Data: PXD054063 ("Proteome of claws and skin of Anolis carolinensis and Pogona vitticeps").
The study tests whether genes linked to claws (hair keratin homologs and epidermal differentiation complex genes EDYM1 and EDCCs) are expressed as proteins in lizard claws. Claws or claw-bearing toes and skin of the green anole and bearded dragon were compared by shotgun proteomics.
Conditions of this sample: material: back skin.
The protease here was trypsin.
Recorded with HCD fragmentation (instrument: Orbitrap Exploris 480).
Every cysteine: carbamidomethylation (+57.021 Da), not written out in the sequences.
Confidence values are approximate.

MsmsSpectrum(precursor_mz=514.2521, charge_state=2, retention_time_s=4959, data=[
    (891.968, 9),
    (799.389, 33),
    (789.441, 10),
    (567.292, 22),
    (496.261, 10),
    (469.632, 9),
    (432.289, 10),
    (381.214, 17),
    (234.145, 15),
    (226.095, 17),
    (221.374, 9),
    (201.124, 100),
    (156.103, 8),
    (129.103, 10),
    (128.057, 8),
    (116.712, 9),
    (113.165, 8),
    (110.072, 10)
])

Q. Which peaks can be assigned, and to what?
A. 234.145 [y2 +SK], 381.214 [y3 +F], 567.292 [y4 +W], 799.389 [y6 +TM], 129.103 [y1-H2O], 201.124 [a2]

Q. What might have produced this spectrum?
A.
* DITMWFSK [0.99]

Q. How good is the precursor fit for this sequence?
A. The error is +5.0 ppm, given a calculated m/z of 514.2495.

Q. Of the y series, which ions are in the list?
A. y2, y3, y4 and y6.

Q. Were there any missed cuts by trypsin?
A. The peptide contains none.